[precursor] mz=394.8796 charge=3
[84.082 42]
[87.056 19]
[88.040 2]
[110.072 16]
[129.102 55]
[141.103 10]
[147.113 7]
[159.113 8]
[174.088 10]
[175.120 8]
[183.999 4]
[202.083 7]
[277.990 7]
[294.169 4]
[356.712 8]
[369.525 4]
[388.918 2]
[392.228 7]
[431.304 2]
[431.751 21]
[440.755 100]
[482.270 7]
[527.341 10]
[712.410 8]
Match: NSTPAGSHKVGK
Estimated confidence: near certain, 99%
Runners-up: n/a
Mods: none
Matched intensity: 84%
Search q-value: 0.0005
Protein's organism: Pseudomonas putida
Measured neutral mass: 1181.617 Da
Order taken from the database: N1-S2, G6-H8, K9-G11
Peak assignments:
84.082,immonium K-NH3
87.056,a1
110.072,immonium H
129.102,y1-H2O
147.113,y1
174.088,a2
202.083,b2
356.712,y7²⁺
392.228,y8²⁺
431.304,y4
431.751,y9-H2O²⁺
440.755,y9²⁺
482.270,y10-H2O²⁺
712.410,y7

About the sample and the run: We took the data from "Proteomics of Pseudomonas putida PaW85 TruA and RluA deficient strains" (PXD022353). The sample originates from Pseudomonas putida KT2440. Conditions of this sample: strain: PaW85 (KT2440 isogenic); material: whole cells; genotype: rluA deletion; medium: M9 glucose + casamino acids; time: mid-log phase. Enzymatic digestion was performed using trypsin. Measured on LTQ Orbitrap XL.